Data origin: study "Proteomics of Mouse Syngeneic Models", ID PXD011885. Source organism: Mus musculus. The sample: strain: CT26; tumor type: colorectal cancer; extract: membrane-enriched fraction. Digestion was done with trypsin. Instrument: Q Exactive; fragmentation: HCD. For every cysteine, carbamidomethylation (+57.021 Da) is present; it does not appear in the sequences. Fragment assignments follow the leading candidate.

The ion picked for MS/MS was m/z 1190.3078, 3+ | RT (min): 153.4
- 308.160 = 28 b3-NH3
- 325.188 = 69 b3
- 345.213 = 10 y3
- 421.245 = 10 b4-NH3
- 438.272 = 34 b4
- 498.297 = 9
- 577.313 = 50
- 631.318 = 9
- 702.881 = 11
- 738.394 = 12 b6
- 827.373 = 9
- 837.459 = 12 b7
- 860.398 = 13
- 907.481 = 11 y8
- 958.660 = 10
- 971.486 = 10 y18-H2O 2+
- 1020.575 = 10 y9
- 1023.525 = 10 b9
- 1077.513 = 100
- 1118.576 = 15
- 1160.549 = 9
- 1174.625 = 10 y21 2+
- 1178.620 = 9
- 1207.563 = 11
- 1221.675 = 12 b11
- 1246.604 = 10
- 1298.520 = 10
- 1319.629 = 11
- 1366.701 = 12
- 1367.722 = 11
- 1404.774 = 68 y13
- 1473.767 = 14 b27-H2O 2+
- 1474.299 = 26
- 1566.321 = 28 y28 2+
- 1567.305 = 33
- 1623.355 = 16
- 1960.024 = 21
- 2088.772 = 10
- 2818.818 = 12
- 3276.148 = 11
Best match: NPILWNVADVVIKFPEEEAPSTVLSQSLFTPK 90%
Modifications: none
Formula: C166H258N38O49
Theoretical neutral mass: 3567.8865 Da
Precursor mass error: +4.2 ppm
Matched intensity: 44%
Backbone bonds with an ion: 10 of 31
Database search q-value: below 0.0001
Taxon: Mus musculus
Stretches of unproven order: N1-I3, W5-N6, A8-D9, I12-A19, P20-V23, S25-F29, T30-K32